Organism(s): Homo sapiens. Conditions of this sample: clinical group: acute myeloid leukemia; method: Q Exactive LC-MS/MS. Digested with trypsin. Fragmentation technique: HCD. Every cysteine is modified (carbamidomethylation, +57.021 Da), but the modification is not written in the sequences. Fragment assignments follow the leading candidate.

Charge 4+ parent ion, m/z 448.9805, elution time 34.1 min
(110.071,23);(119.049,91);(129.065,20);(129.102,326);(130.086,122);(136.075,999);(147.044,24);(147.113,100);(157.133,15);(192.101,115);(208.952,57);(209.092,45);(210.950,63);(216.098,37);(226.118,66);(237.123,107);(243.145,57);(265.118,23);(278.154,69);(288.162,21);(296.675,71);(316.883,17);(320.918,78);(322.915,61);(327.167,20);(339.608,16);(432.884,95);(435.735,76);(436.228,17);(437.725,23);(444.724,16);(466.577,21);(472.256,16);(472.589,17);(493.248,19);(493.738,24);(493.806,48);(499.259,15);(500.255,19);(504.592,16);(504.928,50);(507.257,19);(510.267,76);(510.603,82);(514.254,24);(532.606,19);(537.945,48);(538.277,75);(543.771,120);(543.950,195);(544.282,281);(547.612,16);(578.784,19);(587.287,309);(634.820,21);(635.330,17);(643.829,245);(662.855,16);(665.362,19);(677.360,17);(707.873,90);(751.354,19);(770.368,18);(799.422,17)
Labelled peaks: 147.113: y(1) +K, 278.154: y(2) +M, 799.422: y(6), 435.735: y(7)^2 +A, 500.255: y(8)^2 +E, 543.771: y(9)^2 +S, 587.287: y(10)^2 +S, 643.829: y(11)^2 +I, 707.873: y(12)^2 +K, 472.256: y(12)^3, 510.267: y(13)^3 +N, 543.950: y(14)^3 +T, 265.118: b(2) +YT, 507.257: b(4) +NK, 129.102: y(1)-H2O, 130.086: y(1)-NH3, 634.820: y(11)-H2O^2, 237.123: a(2), 444.724: precursor-NH3^4, 216.098: int. TN, 243.145: int. NK, 110.071: imm. H, 136.075: imm. Y, 472.589: y(12)^3 M+1, 510.603: y(13)^3 M+1, 544.282: y(14)^3 M+1
Candidate: YTNKISSEAHREVMK
Match confidence: 99%
Alternatives: -
Mods: none
Intensity explained: 71%
Cleavages seen: 11 of 14
Residues whose order the peaks leave open: H10-V13